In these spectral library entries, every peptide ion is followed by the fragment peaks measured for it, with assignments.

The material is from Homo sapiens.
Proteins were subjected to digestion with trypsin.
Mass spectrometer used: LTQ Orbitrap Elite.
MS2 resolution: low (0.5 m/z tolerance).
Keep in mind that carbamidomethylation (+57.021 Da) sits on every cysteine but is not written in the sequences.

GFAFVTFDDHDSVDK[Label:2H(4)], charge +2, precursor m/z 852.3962
276.02, 11% = b3
377.99, 5%
395.18, 6% = a4
423.21, 7% = b4
449.15, 6%
452.26, 6% = y4
477.24, 9%
494.29, 12% = a5
522.31, 9% = b5
567.30, 8% = y5
591.84, 7% = y10²⁺
605.29, 5% = b6-H2O
623.23, 8% = b6
641.47, 12% = y11²⁺
653.39, 6%
678.15, 5%
679.06, 13%
704.38, 11% = y6
705.73, 9%
714.06, 7%
715.01, 36% = y12²⁺
742.53, 7%
749.49, 6%
750.53, 27% = y13²⁺
752.46, 8% = b7-H2O
819.38, 16% = y7
820.45, 6% = y7+i
833.56, 10%
834.67, 15%
840.55, 6%
842.55, 10%
843.34, 14% = precursor-H2O²⁺
916.38, 4% = y8-H2O
931.50, 4%
934.42, 25% = y8
935.49, 8% = y8+i
1000.31, 5% = b9
1001.60, 4%
1078.64, 5%
1079.55, 7%
1080.54, 6%
1081.49, 40% = y9
1082.61, 19% = y9+i
1137.47, 6% = b10
1164.58, 7% = y10-H2O
1179.55, 8%
1180.57, 13%
1181.53, 14%
1182.58, 100% = y10
1183.60, 34% = y10+i
1252.64, 9% = b11
1253.63, 5% = b11+i
1279.55, 4%
1281.63, 31% = y11
1282.65, 15% = y11+i
1355.61, 10%
1356.64, 18%
1357.66, 9%
1428.74, 4% = y12
1429.87, 5% = y12+i
1438.57, 6% = b13
1439.63, 6% = b13+i
1553.77, 7% = b14
1554.72, 9%
Conf.: 99%

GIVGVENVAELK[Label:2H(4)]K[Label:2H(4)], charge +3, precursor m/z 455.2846
142.98, 7%
151.03, 1%
171.05, 7% = b2
181.02, 1%
185.07, 6%
199.09, 2%
213.04, 11%
216.96, 1%
223.01, 1%
225.04, 1%
227.09, 2%
229.05, 1%
230.07, 1%
233.04, 1%
235.00, 2%
239.03, 2%
244.96, 1%
261.08, 2%
263.10, 2%
267.11, 2%
270.14, 3% = b3
284.10, 3%
312.12, 3%
315.21, 3%
341.20, 3%
348.80, 3%
365.30, 3%
370.17, 8%
391.16, 9%
398.56, 12%
433.39, 12%
436.26, 8% = y12³⁺
437.19, 14%
443.49, 9%
445.36, 16%
446.15, 29%
494.23, 3%
498.46, 3%
500.13, 3%
519.25, 4% = y9²⁺
522.40, 3%
547.83, 37% = y10²⁺
548.91, 4%
572.06, 6%
595.40, 7%
596.64, 12% = y5
597.33, 100% = y11²⁺
598.22, 7%
616.00, 8%
626.24, 8%
645.32, 5%
646.35, 3%
680.38, 2%
681.40, 2%
682.37, 3%
696.35, 22%
697.37, 7%
737.41, 1%
738.31, 2%
739.38, 11%
752.33, 1%
759.36, 2%
762.39, 1%
809.43, 1%
Conf.: 99%

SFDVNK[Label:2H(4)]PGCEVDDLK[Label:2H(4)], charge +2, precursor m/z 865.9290
264.09, 5% = y2
349.94, 9% = b3
351.10, 4%
377.13, 4%
379.07, 8% = y3
421.19, 4% = a4
449.32, 4% = b4
494.16, 5% = y4
545.14, 4% = b5-H2O
546.24, 3%
563.14, 6% = b5
586.70, 4%
593.30, 4% = y5
604.28, 3%
641.83, 7% = y11²⁺
659.30, 7%
660.39, 4%
678.33, 5% = b6-NH3
690.70, 4%
691.64, 23% = y12²⁺
749.08, 13% = y13²⁺
773.24, 9%
775.30, 8% = b7-NH3
777.53, 10%
802.70, 15%
834.50, 9%
838.47, 10%
839.58, 30%
843.67, 14%
847.34, 39%
848.52, 45%
853.29, 40%
854.99, 9%
905.45, 4%
930.28, 3%
939.41, 8% = y8
940.71, 5%
955.83, 4%
1018.61, 8% = y9-H2O
1019.47, 6%
1035.03, 6%
1035.66, 12%
1036.50, 100% = y9
1037.49, 38% = y9+i
1038.58, 9%
1045.88, 17%
1073.63, 5%
1118.52, 5%
1167.62, 3%
1168.61, 9% = y10
1169.57, 5% = y10+i
1233.62, 4%
1237.51, 5% = b11
1264.57, 4% = y11-H2O
1282.61, 13% = y11
1283.67, 10% = y11+i
1317.65, 9%
1352.59, 14% = b12
1353.72, 6% = b12+i
1450.68, 4% = b13-NH3
1467.66, 36% = b13
1468.59, 18% = b13+i
1580.64, 6% = b14
1581.70, 4% = b14+i
Conf.: 99%

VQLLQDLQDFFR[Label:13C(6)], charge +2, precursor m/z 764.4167
227.98, 16% = b2
310.28, 10%
328.13, 17% = y2
341.12, 41% = b3
426.17, 11% = a4
454.18, 27% = b4
475.16, 33% = y3
487.28, 10%
508.21, 18%
552.08, 13%
578.10, 14%
582.29, 13% = b5
588.26, 16%
589.24, 16%
590.28, 49% = y4
591.27, 13% = y4+i
633.32, 30%
649.50, 18%
650.28, 48%
651.05, 73% = y10²⁺
653.16, 22%
691.71, 28%
702.73, 30%
703.58, 34%
718.33, 73% = y5
719.40, 37% = y5+i
736.38, 34%
746.43, 100%
747.34, 72%
755.13, 68% = precursor-H2O²⁺
810.59, 15%
811.58, 14%
831.41, 31% = y6
835.46, 11%
836.68, 19%
853.75, 13%
854.65, 15%
860.80, 15%
903.21, 69%
938.41, 33% = b8
939.50, 15% = b8+i
945.45, 20%
946.45, 75% = y7
947.48, 27% = y7+i
958.61, 16%
982.10, 13%
991.15, 32%
992.05, 13%
1032.70, 14%
1045.88, 13%
1053.47, 15% = b9
1056.32, 26%
1057.51, 12%
1074.51, 90% = y8
1075.55, 37% = y8+i
1113.16, 12%
1154.76, 15%
1187.57, 69% = y9
1188.74, 25% = y9+i
1200.70, 10% = b10
1299.56, 10%
1300.59, 60% = y10
1301.66, 40% = y10+i
1348.72, 11%
Conf.: 99%

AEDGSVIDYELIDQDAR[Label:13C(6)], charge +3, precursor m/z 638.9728
244.03, 9%
252.07, 5% = y2
255.05, 10%
285.26, 16%
310.17, 13%
330.05, 5%
347.08, 17%
348.07, 5%
362.24, 10% = y6²⁺
367.21, 8% = y3
369.15, 6%
384.22, 5%
408.19, 6%
418.73, 8% = y7²⁺
443.24, 6%
460.18, 15% = b5
461.17, 7%
495.21, 13% = y4
508.24, 9%
524.86, 24%
526.19, 9%
540.41, 12% = b10²⁺
587.26, 28%
595.00, 26%
610.30, 77% = y5
611.44, 26% = y5+i
620.46, 33%
621.37, 62%
622.62, 52% = y10²⁺
630.08, 100%
669.38, 56%
670.39, 22%
672.40, 17% = b7
679.56, 13%
723.36, 37% = y6
724.51, 13% = y6+i
743.70, 7%
776.11, 28%
784.37, 9%
787.33, 12% = b8
816.54, 26%
817.50, 16%
822.31, 23%
823.46, 15%
836.42, 17% = y7
845.60, 14%
857.28, 10%
858.15, 35% = y15²⁺
868.10, 8% = b16²⁺
914.42, 7%
929.61, 32%
930.57, 14%
931.53, 6%
1013.54, 6%
1014.54, 8%
1015.55, 11%
1016.56, 7%
1033.51, 8%
1050.71, 7%
1079.47, 20% = b10
1080.46, 13% = b10+i
1174.58, 5% = b11-H2O
1192.55, 17% = b11
1193.55, 12% = b11+i
Conf.: 99%